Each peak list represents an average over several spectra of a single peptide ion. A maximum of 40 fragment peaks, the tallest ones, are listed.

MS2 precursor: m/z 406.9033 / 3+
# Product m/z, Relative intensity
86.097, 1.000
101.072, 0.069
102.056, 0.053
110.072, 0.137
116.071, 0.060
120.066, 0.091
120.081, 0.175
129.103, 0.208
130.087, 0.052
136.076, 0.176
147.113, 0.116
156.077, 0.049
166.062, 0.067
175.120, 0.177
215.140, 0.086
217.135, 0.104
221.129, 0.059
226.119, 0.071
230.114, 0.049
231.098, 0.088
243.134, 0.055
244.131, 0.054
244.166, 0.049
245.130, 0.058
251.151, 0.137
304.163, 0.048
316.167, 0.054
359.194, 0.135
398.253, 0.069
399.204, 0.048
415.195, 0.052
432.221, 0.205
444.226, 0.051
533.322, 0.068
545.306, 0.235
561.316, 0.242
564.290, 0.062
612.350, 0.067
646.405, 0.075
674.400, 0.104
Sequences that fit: {"QRLYILQER": "firm"}
Elemental formula: C54H91N17O15 | Monoisotopic mass: 1217.6881 Da | Intensity explained: 54% | Bond coverage: 6 of 8 | Source protein: tRNA-2-methylthio-N(6)-dimethylallyladenosine synthase (miaB, P0AEI1) | Order taken from the database: Q1-L3
Ion assignments: L/I immonium at 86.097, a1 at 101.072, E immonium at 102.056, Y immonium at 136.076, y1 at 175.120, y2 at 304.163, b3 at 398.253, y3-NH3 at 415.195, y3 at 432.221, a4 at 533.322, y4 at 545.306, b4 at 561.316, a5 at 646.405, b5 at 674.400

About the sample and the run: Derived from Escherichia coli. Which fragmentation method? HCD.